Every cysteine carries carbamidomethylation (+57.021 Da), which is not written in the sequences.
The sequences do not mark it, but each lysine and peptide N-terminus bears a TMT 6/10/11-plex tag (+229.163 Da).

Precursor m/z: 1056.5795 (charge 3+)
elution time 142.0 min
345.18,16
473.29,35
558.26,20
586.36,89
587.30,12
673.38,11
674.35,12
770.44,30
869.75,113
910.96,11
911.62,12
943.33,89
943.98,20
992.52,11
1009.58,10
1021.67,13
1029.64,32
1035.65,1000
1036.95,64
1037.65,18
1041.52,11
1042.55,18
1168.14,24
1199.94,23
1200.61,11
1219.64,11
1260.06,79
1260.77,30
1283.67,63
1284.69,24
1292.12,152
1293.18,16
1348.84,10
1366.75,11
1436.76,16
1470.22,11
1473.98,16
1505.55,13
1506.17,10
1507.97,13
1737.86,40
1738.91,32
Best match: DQIPSPGLM(ox)VFPKPVTALEYTFSR
Confidence: 90%
Modified residues: oxidation on M9
Matched intensity: 29%
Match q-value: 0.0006
Source protein: Sodium/potassium-transporting ATPase subunit beta-3 (ATP1B3, P54709)
Location: 74-97
Organism: Homo sapiens
Precursor neutral mass: 3166.717 Da
Fragment ions: 345.18 b1, 473.29 b2, 586.36 b3, 587.30 b3 M+1, 673.38 y5, 770.44 b5, 869.75 y13^2, 943.33 y14^2 or b13^2, 1199.94 y19^2, 1292.12 y21^2, 1737.86 y13, 1738.91 y13 M+1

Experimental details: The sample was obtained from Homo sapiens. The sample: fraction: 5. Digest: trypsin. The spectra come from Orbitrap Fusion Lumos, and fragmentation was by CID. Fragment m/z values are accurate only to about 0.5.